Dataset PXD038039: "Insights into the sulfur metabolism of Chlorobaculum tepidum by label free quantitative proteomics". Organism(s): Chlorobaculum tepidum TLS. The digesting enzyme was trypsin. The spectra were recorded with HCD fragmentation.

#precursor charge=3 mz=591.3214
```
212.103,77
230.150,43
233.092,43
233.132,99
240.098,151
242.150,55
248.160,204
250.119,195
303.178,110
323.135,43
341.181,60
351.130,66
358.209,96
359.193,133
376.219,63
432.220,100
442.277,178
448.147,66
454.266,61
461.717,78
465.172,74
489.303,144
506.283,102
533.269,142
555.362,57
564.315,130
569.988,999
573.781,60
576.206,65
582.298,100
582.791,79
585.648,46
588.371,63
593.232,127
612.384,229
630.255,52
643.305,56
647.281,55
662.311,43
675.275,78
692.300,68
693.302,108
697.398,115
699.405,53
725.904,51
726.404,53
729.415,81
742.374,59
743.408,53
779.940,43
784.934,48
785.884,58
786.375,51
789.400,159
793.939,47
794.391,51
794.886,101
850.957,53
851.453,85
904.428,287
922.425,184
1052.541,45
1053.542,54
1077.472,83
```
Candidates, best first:
1) RVEEEVIRPTLAGM[Oxidation]R (probable)
PTMs: oxidation on M14 | Molecular formula: C74H130N24O24S | Mass error: +0.7 ppm | Bond coverage: 5 of 14 | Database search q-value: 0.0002 | Protein: Phosphoribosylamine--glycine ligase (purD, Q8KBV8) | Organism: Chlorobaculum tepidum | Observed mass: 1770.942 Da | Order not fixed by the main ion series: R1-E5, I7-R8, P9-A12, M14-R15
Peak annotations:
ion	m/z
b8^2	506.28
p-64^3	569.99
p-17^3	585.65
b5	643.31
b12^2	697.40
b13^2	725.90
b13^2 13C	726.40
b6	742.37